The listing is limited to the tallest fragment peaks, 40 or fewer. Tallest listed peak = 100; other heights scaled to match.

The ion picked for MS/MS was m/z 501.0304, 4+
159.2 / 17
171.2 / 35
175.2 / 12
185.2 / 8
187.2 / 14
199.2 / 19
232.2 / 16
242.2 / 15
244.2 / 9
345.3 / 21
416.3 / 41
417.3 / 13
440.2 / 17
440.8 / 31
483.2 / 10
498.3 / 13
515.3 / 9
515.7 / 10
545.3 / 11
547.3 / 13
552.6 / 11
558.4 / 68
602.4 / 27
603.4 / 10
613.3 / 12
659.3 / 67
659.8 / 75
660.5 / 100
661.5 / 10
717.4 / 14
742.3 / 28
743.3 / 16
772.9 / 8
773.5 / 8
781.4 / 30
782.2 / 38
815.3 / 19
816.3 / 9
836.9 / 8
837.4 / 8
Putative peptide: VVLQQDPQQAREHALLR, fairly high
Matched intensity: 26%
Bond coverage: 7 of 16
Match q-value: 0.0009
Protein: Periplakin (PPL, O60437)
Species: Homo sapiens
Residues the ladder does not order: L3-Q4, P7-Q8, A10-L16
Ions assigned:
159.2 / 17 [n/a]
171.2 / 35 [a2]
175.2 / 12 [y1]
185.2 / 8 [n/a]
187.2 / 14 [n/a]
199.2 / 19 [b2]
232.2 / 16 [n/a]
242.2 / 15 [n/a]
244.2 / 9 [n/a]
345.3 / 21 [n/a]
416.3 / 41 [n/a]
417.3 / 13 [n/a]
440.2 / 17 [b4]
440.8 / 31 [n/a]
483.2 / 10 [y8(2+)]
498.3 / 13 [n/a]
515.3 / 9 [n/a]
515.7 / 10 [n/a]
545.3 / 11 [b10-H2O(2+)]
547.3 / 13 [y9(2+)]
552.6 / 11 [n/a]
558.4 / 68 [n/a]
602.4 / 27 [n/a]
603.4 / 10 [n/a]
613.3 / 12 [n/a]
659.3 / 67 [n/a]
659.8 / 75 [y11(2+)]
660.5 / 100 [n/a]
661.5 / 10 [n/a]
717.4 / 14 [y12(2+)]
742.3 / 28 [n/a]
743.3 / 16 [n/a]
772.9 / 8 [n/a]
773.5 / 8 [n/a]
781.4 / 30 [y13(2+)]
782.2 / 38 [n/a]
815.3 / 19 [n/a]
816.3 / 9 [n/a]
836.9 / 8 [n/a]
837.4 / 8 [n/a]

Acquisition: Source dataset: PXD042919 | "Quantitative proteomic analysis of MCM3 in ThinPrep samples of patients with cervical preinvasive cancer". The material is from Homo sapiens. Pilot clinical proteomics study testing whether proteins measured in residual ThinPrep cervical cytology samples (notably MCM3 and EVPL) can discriminate women with no lesion (NILM), ASC-US and low-grade lesion or worse (≥LSIL). These runs are the label-free DDA shotgun analyses of individual patient ThinPrep samples, measured in monthly batches on two Orbitrap instruments; targeted PRM was used for quantification. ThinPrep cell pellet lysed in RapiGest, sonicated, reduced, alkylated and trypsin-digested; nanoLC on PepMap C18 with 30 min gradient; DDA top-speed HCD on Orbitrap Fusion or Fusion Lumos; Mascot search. Experimental condition: material: cervical cytology cells (ThinPrep liquid-based sample); method: Orbitrap Fusion Lumos, DDA. Protease for the digest: trypsin. Fragments were measured at unit resolution, so match them within 0.5 m/z.